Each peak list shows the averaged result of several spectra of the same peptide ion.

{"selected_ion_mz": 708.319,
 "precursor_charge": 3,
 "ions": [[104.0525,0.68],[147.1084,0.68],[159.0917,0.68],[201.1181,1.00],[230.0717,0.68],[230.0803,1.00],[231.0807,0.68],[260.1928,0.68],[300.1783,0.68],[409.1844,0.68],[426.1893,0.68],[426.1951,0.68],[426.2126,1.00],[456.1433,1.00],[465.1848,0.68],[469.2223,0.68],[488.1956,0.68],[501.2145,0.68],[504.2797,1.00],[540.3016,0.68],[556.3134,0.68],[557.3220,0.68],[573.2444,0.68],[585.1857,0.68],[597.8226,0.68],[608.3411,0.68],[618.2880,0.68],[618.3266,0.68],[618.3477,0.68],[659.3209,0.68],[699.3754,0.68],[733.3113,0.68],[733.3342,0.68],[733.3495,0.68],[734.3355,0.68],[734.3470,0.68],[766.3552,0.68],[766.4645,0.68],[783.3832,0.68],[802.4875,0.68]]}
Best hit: DNLTLWTSDTNEDGGDEIK
Assignment confidence: 90%
Mods: none; Chemical formula: C88H135N23O38; Calculated mass: 2121.9338 Da; Backbone bonds with an ion: 6 of 18; From protein: 14-3-3-like protein (P29306); Species: Zea mays; Residues whose order the peaks leave open: D1-N2, L3-E12, D16-E17
Ion assignments: 147.1084 -> y1+, 260.1928 -> y2+, 504.2797 -> y4+, 618.3266 -> y6+, 733.3342 -> y7+, 230.0803 -> b2+, 426.1951 -> b4-H2O+, 159.0917 -> imm. W

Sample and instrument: Derived from Zea mays. Fragmented using CID.